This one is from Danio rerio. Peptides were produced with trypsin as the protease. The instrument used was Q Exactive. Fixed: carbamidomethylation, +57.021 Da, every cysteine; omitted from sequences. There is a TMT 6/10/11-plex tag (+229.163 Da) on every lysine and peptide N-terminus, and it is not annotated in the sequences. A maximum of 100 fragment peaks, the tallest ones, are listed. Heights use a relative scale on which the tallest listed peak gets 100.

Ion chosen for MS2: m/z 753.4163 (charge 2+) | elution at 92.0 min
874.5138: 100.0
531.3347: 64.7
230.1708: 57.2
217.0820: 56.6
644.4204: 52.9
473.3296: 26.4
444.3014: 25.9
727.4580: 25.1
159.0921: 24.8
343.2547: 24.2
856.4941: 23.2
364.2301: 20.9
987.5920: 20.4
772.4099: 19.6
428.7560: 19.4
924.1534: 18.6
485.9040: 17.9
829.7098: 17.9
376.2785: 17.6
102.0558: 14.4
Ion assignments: 102.06 y1-H2O, 217.08 y2-NH3, 230.17 cleaved tag, 343.25 b1, 444.30 b2, 531.33 b3, 644.42 b4, 727.46 b5-H2O, 856.49 b6-H2O, 874.51 b6, 987.59 b7
Possible sequences:
1. ITSITELVDANT, 99%
Error: -0.5 ppm; Backbone bonds with an ion: 6 of 11; From protein: Fatty acid binding protein 1-B.1 (fabp1b.1, Q4VBT1); Location: 97-108; Observed mass: 1504.818 Da; Termini: one end was not made by the enzyme; Order not fixed by the main ion series: T5-E6, V8-T12